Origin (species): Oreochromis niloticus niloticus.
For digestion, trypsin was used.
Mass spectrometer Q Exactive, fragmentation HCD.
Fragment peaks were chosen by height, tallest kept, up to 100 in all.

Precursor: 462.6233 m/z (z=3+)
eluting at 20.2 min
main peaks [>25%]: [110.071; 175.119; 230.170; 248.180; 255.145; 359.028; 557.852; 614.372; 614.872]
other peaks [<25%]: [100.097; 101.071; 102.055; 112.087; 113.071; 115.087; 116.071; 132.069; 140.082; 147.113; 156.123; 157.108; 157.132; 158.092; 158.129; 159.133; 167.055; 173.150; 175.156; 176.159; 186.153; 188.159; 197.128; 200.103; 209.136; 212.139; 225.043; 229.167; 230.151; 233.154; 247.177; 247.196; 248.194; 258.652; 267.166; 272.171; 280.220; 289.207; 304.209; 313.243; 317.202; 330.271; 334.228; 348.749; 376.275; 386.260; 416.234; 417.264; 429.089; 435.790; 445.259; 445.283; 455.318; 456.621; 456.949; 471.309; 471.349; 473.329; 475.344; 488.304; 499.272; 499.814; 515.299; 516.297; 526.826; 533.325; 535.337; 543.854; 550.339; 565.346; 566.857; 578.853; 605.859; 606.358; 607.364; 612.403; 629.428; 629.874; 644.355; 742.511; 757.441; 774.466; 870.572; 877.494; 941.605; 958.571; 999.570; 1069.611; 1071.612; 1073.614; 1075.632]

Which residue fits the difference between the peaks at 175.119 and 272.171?
Observed 97.052, residue mass 97.053, matched to proline (P).

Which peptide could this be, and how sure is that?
{"[TMT6plex]-SQAQLK[TMT6plex]PR": "99%"}

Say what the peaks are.
intact tag (230.170) | b6(2+) (557.852) | y2-NH3 (255.145) | y1 (175.119) | y2 (272.171) | b2 (445.259) | immonium Q (101.071) | b4 (644.355) | b3 (516.297) | immonium R-NH3 (112.087) | y7(2+) (535.337) | y1-NH3 (158.092) | b1 (317.202) | b5 (757.441) | precursor-H2O(3+) (456.621) | y3-NH3 (612.403) | y6(2+) (471.309) | a3 (488.304) | y4 (742.511) | y3 (629.428) | precursor-NH3(3+) (456.949) | a1 (289.207) | a2 (417.264) | y1-H2O (157.108) | b3-NH3 (499.272) | y5(2+) (435.790) | y6 (941.605) | y5 (870.572) | y7-NH3(2+) (526.826)

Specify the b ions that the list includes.
b1, b2, b3, b4, b5 and b6.

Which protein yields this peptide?
Eukaryotic translation initiation factor 3 subunit D (EIF3D, I3JTK6), residues 154 to 161.

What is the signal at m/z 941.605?
Peak m/z 941.605 -> y6: the last 6 residues (AQLKPR), charge 1+.